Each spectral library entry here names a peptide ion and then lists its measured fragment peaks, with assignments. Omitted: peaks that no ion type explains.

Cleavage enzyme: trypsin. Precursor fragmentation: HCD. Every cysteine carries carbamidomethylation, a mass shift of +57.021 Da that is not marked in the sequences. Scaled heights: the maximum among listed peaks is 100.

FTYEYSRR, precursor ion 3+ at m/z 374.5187
112.08;1 immonium R-NH3,
120.08;58 immonium F,
136.07;5 immonium Y,
175.12;3 y1,
221.13;19 a2,
231.11;1 b2-H2O,
249.12;11 b2,
291.16;3 y4++,
355.68;6 y5++,
368.52;23 precursor-H2O+++,
401.22;1 y3-NH3,
437.21;84 y6++,
478.74;4 y7-H2O++,
487.74;100 y7++,
693.33;1 y5-NH3
Conf.: secure

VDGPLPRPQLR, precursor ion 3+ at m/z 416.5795
175.12;1 y1,
187.11;8 a2,
215.10;15 b2,
272.12;2 b3,
326.21;1 y8+++,
345.22;2 y9+++,
383.74;8 y6++,
410.58;13 precursor-H2O+++,
440.28;2 y7++,
488.81;9 y8++,
517.32;100 y9++,
565.83;17 y10-H2O++,
574.83;53 y10++,
749.44;1 y6-NH3
Conf.: secure

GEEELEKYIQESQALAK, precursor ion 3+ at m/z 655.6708
102.05;53 immonium E,
130.09;16 y1-NH3,
159.08;21 a2,
187.07;100 b2,
217.08;25 internal ES,
218.15;28 y2,
316.12;25 b3,
331.23;16 y3,
530.33;28 y5,
546.27;28 b9++,
593.65;32 y15+++,
639.86;19 y11++,
695.38;22 y12-H2O++,
704.38;69 y12++,
746.41;44 y7,
760.92;32 y13++,
816.42;44 y14-H2O++,
825.45;58 y14++,
857.43;18 y8-NH3,
874.47;73 y8,
889.96;63 y15++,
960.44;31 b8-H2O,
978.46;35 b8,
1150.62;18 y10
Conf.: secure